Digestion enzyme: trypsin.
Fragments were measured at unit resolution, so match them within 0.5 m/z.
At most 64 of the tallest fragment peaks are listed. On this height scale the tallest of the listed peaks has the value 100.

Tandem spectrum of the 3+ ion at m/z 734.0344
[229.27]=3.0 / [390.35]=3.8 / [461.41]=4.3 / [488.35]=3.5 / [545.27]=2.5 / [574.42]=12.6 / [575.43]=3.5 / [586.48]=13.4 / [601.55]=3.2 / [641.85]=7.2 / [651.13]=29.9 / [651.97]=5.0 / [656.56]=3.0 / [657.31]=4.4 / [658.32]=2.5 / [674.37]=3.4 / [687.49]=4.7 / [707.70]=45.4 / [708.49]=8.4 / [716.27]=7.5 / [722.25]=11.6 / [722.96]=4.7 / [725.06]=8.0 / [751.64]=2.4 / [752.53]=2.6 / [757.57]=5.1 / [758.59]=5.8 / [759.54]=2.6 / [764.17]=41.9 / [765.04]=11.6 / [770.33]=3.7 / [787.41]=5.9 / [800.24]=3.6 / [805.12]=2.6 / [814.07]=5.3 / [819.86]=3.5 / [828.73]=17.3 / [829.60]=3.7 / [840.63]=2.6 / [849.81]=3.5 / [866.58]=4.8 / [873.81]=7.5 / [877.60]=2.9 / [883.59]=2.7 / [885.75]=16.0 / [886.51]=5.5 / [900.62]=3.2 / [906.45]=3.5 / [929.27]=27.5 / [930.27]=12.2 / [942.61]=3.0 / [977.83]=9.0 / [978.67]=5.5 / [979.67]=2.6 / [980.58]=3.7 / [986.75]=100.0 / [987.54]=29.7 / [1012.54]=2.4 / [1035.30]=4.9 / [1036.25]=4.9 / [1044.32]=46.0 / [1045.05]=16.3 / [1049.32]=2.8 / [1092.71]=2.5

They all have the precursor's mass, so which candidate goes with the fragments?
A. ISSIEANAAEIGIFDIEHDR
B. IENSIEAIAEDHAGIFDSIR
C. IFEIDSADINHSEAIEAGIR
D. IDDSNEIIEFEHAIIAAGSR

(D)
The matched b and y ions number 6 for A, 4 for B, 6 for C and 22 for D.

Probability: 99%
Explained peaks: 229.27: b2, 390.35: y4, 461.41: y5, 545.27: b5, 574.42: y6, 575.43: y6 isotope, 586.48: y11^2+, 651.13: y12^2+, 657.31: b6-NH3, 658.32: b6-NH3 isotope, 674.37: b6, 687.49: y7, 707.70: y13^2+, 722.25: b12^2+, 757.57: b13^2+, 758.59: y8, 759.54: y8 isotope, 764.17: y14^2+, 787.41: b7, 814.07: b14^2+, 828.73: y15^2+, 877.60: y9-H2O, 885.75: y16^2+, 900.62: b8, 929.27: y17^2+, 977.83: y18-H2O^2+, 986.75: y18^2+, 1012.54: b9-NH3, 1044.32: y19^2+